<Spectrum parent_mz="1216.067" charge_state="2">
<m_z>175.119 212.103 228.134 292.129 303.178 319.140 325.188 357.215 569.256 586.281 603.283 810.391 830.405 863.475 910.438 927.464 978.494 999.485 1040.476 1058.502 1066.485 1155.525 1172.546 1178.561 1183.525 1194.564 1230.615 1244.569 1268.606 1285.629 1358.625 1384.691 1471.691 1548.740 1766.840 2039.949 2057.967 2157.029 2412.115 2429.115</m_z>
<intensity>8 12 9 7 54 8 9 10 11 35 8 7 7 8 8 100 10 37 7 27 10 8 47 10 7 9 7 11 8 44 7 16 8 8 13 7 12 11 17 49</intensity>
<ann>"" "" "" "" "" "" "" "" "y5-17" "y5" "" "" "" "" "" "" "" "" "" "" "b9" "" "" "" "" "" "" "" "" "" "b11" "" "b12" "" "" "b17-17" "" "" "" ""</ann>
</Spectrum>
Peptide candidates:
#1 FNKDQQSAFYEILNM[Oxidation]PNLNE (low, 60%)
Observed mass: 2430.119 Da

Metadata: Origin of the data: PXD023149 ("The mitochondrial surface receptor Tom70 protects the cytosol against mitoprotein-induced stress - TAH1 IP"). Material from Saccharomyces cerevisiae was analysed. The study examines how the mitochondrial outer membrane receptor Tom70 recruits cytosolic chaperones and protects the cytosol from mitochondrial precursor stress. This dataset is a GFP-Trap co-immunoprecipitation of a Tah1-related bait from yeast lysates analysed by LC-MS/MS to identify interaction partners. Experimental condition: material: cell lysate; extract: GFP-Trap immunoprecipitate. Digestion of the proteins employed trypsin. Mass spectrometer: Q Exactive HF. Multiply charged fragments may be listed at their singly charged m/z, since the data were charge-deconvoluted.